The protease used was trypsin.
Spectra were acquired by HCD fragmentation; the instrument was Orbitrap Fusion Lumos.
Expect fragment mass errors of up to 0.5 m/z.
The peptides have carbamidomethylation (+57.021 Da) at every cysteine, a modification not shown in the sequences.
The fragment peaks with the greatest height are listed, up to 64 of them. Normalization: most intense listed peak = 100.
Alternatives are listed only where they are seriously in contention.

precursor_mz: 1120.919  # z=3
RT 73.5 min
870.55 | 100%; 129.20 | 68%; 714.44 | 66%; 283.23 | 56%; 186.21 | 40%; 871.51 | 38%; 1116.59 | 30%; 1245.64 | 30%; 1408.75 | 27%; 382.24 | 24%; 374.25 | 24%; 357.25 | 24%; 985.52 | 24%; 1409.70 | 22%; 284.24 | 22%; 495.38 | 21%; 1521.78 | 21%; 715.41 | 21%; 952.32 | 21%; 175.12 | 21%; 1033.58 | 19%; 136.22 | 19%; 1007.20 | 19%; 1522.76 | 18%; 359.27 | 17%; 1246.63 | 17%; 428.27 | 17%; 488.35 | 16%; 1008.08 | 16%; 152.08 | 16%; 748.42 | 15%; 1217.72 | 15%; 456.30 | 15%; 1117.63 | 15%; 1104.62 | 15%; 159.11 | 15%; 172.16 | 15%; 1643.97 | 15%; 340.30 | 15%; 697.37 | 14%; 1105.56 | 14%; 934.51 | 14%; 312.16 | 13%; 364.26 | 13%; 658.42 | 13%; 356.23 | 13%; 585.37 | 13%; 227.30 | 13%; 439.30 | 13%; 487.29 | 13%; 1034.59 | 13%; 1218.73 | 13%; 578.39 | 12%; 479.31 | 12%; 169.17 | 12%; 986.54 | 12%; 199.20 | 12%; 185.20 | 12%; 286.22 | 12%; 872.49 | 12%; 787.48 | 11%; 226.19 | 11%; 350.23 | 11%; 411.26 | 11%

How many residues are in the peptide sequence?
The peptide is 30 residues long.

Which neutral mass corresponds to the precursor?
By the relation M = (m/z − 1.00728) × 3, M is 3359.735 Da.

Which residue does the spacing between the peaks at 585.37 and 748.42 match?
Observed difference: 163.05. Matching residue: tyrosine (Y). Residue mass: 163.06.

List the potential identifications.
GKGNVEYWVALIQPGKVLYEMDGVPEELAR
Probability correct: 0.99

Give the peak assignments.
175.12 y1+; 359.27 y3+; 488.35 y4+; 714.44 y6+; 870.55 y8+; 985.52 y9+; 1116.59 y10+; 1245.64 y11+; 1408.75 y12+; 1521.78 y13+; 952.32 y17++; 186.21 b2+; 357.25 b4+; 456.30 b5+; 585.37 b6+; 748.42 b7+; 934.51 b8+; 1033.58 b9+; 1104.62 b10+; 1217.72 b11+; 697.37 y6-NH3+; 1007.20 y18-H2O++; 169.17 b2-NH3+; 226.19 b3-NH3+; 340.30 b4-NH3+; 439.30 b5-NH3+; 428.27 a5+; 136.22 imm. Y; 159.11 imm. W; 715.41 y6+ 13C; 871.51 y8+ 13C; 986.54 y9+ 13C; 1034.59 b9+ 13C; 1117.63 y10+ 13C; 1218.73 b11+ 13C; 1246.63 y11+ 13C; 1409.70 y12+ 13C; 1522.76 y13+ 13C

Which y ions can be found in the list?
y1, y3, y4, y6, y8, y9, y10, y11, y12, y13 and y17.